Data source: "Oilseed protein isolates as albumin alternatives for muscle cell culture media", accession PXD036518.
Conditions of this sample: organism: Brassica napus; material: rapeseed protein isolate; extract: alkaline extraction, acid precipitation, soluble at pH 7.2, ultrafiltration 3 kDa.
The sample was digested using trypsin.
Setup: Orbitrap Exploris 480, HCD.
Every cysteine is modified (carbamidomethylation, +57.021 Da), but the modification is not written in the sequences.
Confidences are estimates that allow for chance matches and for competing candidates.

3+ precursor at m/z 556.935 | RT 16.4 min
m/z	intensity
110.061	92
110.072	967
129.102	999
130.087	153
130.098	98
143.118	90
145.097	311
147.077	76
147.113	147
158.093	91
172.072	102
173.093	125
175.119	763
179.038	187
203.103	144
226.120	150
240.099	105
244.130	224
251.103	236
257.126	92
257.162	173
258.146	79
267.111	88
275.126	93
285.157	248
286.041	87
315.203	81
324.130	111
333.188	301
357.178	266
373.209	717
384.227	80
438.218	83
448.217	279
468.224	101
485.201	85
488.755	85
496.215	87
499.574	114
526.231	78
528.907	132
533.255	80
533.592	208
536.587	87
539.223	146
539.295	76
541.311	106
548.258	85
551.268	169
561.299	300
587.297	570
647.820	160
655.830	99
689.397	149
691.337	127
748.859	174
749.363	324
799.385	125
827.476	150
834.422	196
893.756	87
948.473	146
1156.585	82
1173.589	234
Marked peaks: 110.072 = immonium H, 145.097 = a2, 158.093 = y1-NH3, 173.093 = b2, 175.119 = y1, 324.130 = int(GEH), 333.188 = y3, 448.217 = y4, 468.224 = a5, 485.201 = int(PQGSD), 496.215 = b5, 499.574 = y14 3+, 533.255 = y15 3+, 551.268 = parent-NH3 3+, 561.299 = y5, 587.297 = y11 2+, 655.830 = y12 2+, 689.397 = y6, 748.859 = y14 2+, 799.385 = y15 2+, 948.473 = y9, 1173.589 = y11
Proposed peptide: ATGEHPQGSDKLDSAR (near certain, 99%)
PTMs: none
Monoisotopic mass: 1667.7863 Da
Explained intensity: 43%
Bonds covered: 10 of 15
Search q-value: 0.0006
Measured neutral mass: 1667.783 Da
Residues the ladder does not order: G3-E4, P6-Q7, G8-D10, S14-A15